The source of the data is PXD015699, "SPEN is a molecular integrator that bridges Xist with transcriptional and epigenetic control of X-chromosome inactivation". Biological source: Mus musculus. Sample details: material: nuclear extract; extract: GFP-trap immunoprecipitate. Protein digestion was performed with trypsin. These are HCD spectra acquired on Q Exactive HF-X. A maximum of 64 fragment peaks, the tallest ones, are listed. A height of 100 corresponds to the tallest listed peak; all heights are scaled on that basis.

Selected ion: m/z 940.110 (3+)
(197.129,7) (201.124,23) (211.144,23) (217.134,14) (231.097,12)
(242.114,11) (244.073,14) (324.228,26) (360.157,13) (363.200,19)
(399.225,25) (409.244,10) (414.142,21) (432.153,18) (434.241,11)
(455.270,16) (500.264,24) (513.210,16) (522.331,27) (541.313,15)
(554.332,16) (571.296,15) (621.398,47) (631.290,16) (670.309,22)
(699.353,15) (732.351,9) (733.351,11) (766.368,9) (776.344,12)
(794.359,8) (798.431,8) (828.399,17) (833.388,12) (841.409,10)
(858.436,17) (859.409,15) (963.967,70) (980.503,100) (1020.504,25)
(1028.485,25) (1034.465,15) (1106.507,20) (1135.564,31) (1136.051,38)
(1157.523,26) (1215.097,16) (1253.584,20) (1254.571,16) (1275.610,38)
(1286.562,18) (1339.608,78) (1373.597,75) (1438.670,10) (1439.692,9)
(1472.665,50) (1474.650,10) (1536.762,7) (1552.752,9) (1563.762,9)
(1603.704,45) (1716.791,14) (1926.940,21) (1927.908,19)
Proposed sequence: ASCSTVTELPLLMVSEEAEEQAHSTR
Reliability: high, 99%
PTMs: none
Chemical formula: C116H192N32O45S2
Calculated monoisotopic mass: 2817.3161 Da
Intensity explained: 40%
Bonds covered: 15 of 25
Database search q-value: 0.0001
Source protein: Kinesin-like protein KIF2C (Kif2c, Q922S8)
Protein positions: 148-173
Observed mass: 2817.308 Da
Order not fixed by the main ion series: A1-V6, T7-E8, P10-L11, A18-E19, S24-R26
Peak labels: b3-H2O 244.073; int LPL 324.228; y3 363.200; b5-H2O 432.153; int PLLM 455.270; y4 500.264; y5 571.296; y6 699.353; y7 828.399; y17++ 963.967; y18++ 1020.504; y9 1028.485; y20++ 1135.564; y10 1157.523; y11 1286.562; y12 1373.597; y13 1472.665; y14 1603.704; y15 1716.791; y17 1926.940